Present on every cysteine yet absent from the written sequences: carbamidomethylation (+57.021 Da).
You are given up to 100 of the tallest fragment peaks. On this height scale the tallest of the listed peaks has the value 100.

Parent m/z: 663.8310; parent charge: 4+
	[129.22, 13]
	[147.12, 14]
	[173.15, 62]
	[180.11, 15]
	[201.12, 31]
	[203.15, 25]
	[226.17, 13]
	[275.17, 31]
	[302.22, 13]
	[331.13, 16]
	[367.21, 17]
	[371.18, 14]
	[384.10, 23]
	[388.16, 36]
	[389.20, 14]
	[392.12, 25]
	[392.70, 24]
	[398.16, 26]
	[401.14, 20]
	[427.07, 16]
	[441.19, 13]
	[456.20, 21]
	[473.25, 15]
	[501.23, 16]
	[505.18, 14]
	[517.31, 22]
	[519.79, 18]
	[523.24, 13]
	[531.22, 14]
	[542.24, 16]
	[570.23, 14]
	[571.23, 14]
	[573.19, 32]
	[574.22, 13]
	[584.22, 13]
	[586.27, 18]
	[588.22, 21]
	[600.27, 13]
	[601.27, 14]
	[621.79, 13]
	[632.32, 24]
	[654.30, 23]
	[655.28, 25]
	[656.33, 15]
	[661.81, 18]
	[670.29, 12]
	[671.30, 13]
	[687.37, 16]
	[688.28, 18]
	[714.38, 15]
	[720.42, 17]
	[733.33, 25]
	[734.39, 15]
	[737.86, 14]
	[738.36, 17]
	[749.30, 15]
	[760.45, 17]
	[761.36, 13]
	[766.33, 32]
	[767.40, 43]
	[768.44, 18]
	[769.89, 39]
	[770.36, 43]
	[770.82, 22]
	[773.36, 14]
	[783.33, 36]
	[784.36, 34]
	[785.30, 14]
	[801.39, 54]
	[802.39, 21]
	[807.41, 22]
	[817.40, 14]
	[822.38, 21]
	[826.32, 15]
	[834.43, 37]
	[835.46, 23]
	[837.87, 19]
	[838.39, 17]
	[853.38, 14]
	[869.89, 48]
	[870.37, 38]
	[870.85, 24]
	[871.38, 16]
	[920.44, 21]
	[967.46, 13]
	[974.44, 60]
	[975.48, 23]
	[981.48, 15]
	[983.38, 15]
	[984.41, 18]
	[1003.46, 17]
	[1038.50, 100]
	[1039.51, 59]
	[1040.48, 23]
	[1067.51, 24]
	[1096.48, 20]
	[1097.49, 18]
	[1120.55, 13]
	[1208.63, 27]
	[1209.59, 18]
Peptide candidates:
- IDKDNQSISITDNGIGM(ox)TTDEIKK	0.99
Elemental formula: C109H186N30O44S
Calculated monoisotopic mass: 2651.2960 Da
Precursor error: -0.4 ppm
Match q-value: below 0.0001
Organism: Trichodesmium erythraeum
Neutral mass: 2651.295 Da
Peaks accounted for:
mz,ion
147.12,y(1)+
201.12,a(2)+
275.17,y(2)+
388.16,y(3)+
401.14,b(7)++
501.23,b(9)++
517.31,y(4)+
586.27,b(5)+
632.32,y(5)+
661.81,y(12)++
733.33,y(6)+
734.39,y(6)+ iso1
766.33,y(21)+++
770.36,y(14)++
773.36,a(7)+
783.33,b(7)-H2O+
801.39,b(7)+
802.39,b(7)+ iso1
817.40,y(7)-NH3+ or y(15)-H2O++
826.32,y(15)++
834.43,y(7)+
835.46,y(7)+ iso1
869.89,y(16)++
981.48,y(8)+
984.41,b(9)-NH3+
1038.50,y(9)+
1039.51,y(9)+ iso1
1208.63,y(11)+
1209.59,y(11)+ iso1

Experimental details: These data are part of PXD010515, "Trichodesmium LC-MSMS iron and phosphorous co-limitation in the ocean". Source organism: Trichodesmium erythraeum IMS101. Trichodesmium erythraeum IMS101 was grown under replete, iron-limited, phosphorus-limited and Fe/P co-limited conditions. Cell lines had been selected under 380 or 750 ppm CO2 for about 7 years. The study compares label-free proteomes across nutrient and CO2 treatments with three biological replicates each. Experimental condition: strain: IMS101. Digestion was done with trypsin. Acquisition instrument: Orbitrap Fusion. MS2 resolution: low (0.5 m/z tolerance).